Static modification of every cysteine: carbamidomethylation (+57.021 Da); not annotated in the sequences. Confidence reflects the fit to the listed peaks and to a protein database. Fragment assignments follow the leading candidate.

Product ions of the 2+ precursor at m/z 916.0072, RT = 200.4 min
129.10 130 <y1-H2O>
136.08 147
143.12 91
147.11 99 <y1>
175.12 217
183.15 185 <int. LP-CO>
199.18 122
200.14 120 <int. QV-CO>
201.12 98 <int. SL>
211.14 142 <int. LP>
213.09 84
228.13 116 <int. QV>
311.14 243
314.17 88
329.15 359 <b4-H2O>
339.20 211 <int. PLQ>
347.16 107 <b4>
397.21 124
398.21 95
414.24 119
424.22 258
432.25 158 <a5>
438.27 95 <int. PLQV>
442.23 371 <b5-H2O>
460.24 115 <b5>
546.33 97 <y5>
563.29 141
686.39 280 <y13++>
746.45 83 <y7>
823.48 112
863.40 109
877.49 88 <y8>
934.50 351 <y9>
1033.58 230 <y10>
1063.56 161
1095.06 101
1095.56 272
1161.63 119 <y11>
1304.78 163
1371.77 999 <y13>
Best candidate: SGTTLPLQVGMSLTANIK
Estimated probability: 99%
Competing matches: -
Formula: C79H139N21O26S; Mass error: +4.2 ppm; Cleavages seen: 9 of 17; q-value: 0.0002; Residues the ladder does not order: S1-T4, P6-L7, S12-L13, T14-I17

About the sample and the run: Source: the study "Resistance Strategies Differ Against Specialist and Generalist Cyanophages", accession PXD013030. Conditions of this sample: organism: Synechococcus; treatment: cyanophage infection. Proteins were cut into peptides with trypsin. Fragment spectra were generated by HCD and measured on Q Exactive.